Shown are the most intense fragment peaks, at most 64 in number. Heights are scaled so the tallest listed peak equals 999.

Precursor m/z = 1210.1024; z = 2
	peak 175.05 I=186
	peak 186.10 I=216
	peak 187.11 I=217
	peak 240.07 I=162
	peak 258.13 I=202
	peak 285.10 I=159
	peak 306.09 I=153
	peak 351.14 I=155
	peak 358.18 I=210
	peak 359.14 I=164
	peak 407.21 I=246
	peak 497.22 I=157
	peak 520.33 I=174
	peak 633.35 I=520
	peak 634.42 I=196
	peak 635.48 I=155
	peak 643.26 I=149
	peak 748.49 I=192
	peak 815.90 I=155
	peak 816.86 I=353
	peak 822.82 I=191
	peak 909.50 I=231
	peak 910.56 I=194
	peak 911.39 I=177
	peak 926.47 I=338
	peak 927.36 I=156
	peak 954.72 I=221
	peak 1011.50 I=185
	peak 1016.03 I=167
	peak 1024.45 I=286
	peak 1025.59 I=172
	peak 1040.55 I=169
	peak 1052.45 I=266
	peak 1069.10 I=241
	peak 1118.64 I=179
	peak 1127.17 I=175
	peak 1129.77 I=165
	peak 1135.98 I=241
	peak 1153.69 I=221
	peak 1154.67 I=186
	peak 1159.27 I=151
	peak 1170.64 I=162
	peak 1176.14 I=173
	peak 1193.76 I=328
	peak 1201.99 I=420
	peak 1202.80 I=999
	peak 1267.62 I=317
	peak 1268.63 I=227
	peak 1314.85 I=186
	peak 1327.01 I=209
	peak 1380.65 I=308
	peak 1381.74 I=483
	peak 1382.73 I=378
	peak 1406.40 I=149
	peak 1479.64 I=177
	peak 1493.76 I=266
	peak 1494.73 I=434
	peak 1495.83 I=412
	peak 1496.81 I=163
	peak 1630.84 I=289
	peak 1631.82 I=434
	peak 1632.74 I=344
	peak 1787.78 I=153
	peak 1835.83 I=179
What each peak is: y1 +R 175.05 | y2 +M 306.09 | y3 +T 407.21 | y4 +I 520.33 | y5 +I 633.35 | y6 +D 748.49 | y8 +LY 1024.45 | y11 +NNQ 1380.65 | y12 +L 1493.76 | y13 +H 1630.84 | y13++ 815.90 | b2 +NA 186.10 | b3 +V 285.10 | b9 926.47 | b12 +LNN 1267.62 | b5-NH3 497.22 | parent-NH3++ 1201.99 | y5 iso1 634.42 | b9 iso1 927.36 | y8 iso1 1025.59 | b12 iso1 1268.63
Rank 1: NAVNDAGFHLNNQLYDIITMR
Estimated confidence: high, 90%
Mass error: +6.3 ppm | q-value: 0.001 | Protein: Calpain-3 (CAPN3, P20807) | Taxon: Homo sapiens | Residues the ladder does not order: N1-A2, N4-F8, L14-Y15

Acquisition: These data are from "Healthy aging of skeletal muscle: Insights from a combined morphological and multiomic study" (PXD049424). Sample: Homo sapiens. Sample conditions: material: skeletal muscle biopsy; clinical group: healthy (no neuromuscular disorder); extract: whole tissue protein lysate, tryptic digest. Protein cleavage by trypsin. Precursors were fragmented using HCD; instrument: Orbitrap Fusion Lumos. Fragment m/z values are accurate only to about 0.5.